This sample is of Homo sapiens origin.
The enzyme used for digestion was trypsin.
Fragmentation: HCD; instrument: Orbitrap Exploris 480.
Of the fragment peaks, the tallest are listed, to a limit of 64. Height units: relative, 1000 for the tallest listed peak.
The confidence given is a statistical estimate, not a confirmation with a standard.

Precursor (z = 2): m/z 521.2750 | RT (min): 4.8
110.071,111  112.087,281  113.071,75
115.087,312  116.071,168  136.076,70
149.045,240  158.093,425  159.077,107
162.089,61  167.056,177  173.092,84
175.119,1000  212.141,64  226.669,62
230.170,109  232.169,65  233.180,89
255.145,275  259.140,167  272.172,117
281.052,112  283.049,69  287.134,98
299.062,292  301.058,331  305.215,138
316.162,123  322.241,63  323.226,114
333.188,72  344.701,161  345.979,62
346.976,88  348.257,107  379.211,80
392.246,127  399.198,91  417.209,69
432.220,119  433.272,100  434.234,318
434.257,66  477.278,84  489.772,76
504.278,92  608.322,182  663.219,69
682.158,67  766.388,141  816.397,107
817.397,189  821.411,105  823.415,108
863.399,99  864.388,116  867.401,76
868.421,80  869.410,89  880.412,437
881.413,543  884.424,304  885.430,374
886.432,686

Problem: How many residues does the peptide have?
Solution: Residue count: 7.

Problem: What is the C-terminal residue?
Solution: R (arginine).

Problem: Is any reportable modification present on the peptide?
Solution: Yes, specifically a TMTpro tag on the N-terminus.

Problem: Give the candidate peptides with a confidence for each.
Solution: [TMTpro]-SSETGTR
Match probability: 95%

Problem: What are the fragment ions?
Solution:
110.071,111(n/a)  112.087,281(imm R-NH3)  113.071,75(n/a)
115.087,312(n/a)  116.071,168(n/a)  136.076,70(n/a)
149.045,240(n/a)  158.093,425(y1-NH3)  159.077,107(n/a)
162.089,61(n/a)  167.056,177(n/a)  173.092,84(n/a)
175.119,1000(y1)  212.141,64(n/a)  226.669,62(n/a)
230.170,109(n/a)  232.169,65(n/a)  233.180,89(n/a)
255.145,275(n/a)  259.140,167(y2-NH3)  272.172,117(n/a)
281.052,112(n/a)  283.049,69(n/a)  287.134,98(n/a)
299.062,292(n/a)  301.058,331(n/a)  305.215,138(cleaved tag)
316.162,123(y3-NH3)  322.241,63(n/a)  323.226,114(n/a)
333.188,72(y3)  344.701,161(n/a)  345.979,62(n/a)
346.976,88(n/a)  348.257,107(n/a)  379.211,80(n/a)
392.246,127(b1)  399.198,91(n/a)  417.209,69(y4-NH3)
432.220,119(n/a)  433.272,100(n/a)  434.234,318(y4)
434.257,66(n/a)  477.278,84(n/a)  489.772,76(n/a)
504.278,92(n/a)  608.322,182(b3)  663.219,69(n/a)
682.158,67(n/a)  766.388,141(b5)  816.397,107(n/a)
817.397,189(n/a)  821.411,105(n/a)  823.415,108(n/a)
863.399,99(n/a)  864.388,116(n/a)  867.401,76(n/a)
868.421,80(n/a)  869.410,89(n/a)  880.412,437(n/a)
881.413,543(n/a)  884.424,304(n/a)  885.430,374(n/a)
886.432,686(n/a)

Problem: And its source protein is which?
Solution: Scaffold attachment factor B1 (SAFB, Q15424), residues 23 to 29.

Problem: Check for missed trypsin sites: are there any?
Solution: Count: 0.

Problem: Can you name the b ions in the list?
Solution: b1, b3 and b5.